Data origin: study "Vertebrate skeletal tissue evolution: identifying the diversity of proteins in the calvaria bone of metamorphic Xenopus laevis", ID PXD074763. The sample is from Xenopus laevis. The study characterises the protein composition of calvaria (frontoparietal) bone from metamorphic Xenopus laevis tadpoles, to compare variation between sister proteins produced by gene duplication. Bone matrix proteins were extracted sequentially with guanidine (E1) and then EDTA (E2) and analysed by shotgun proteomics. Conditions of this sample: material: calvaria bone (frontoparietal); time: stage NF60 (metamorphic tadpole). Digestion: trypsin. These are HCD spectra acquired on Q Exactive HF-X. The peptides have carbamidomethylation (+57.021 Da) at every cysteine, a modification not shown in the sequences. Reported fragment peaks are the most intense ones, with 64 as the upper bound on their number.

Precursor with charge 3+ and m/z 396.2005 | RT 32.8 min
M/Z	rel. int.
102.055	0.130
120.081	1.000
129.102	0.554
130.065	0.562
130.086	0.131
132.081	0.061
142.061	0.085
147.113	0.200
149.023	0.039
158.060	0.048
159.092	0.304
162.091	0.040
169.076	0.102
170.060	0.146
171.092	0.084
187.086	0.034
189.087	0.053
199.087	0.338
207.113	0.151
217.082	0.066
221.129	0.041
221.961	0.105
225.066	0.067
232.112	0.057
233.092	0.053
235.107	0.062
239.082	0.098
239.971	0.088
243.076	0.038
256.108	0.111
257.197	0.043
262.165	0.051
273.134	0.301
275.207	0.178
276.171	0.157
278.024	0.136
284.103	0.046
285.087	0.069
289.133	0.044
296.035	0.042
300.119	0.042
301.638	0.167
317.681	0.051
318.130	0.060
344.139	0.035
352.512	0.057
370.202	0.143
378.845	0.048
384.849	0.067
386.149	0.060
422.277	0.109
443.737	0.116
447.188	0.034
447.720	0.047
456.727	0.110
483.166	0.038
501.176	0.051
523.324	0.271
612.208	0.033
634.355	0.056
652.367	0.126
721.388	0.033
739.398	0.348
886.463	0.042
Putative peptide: NWFSETFKK - near certain, 99%
Chemical formula: C57H79N13O15
Backbone bonds with an ion: 7 of 8
Precursor neutral mass: 1185.580 Da
Residues the ladder does not order: N1-W2
Fragment assignments: {"imm(F)": 120.081, "y1-H2O": 129.102, "y6": 739.398, "imm(W)": 159.092, "a2": 273.134, "y4": 523.324, "y1": 147.113, "y2": 275.207, "int. FK": 276.171, "int. FS-CO": 207.113, "y6++": 370.202, "y1-NH3": 130.086, "imm(E)": 102.055, "y5": 652.367, "y7++": 443.737, "y3": 422.277, "int. SE": 217.082, "int. FS": 235.107, "int. SET": 318.130, "y5-H2O": 634.355, "int. SE-CO": 189.087, "y4++": 262.165, "y5-H2O++": 317.681, "b2-NH3": 284.103, "y2-H2O": 257.197, "int. SET-H2O": 300.119, "y7": 886.463, "y6-H2O": 721.388}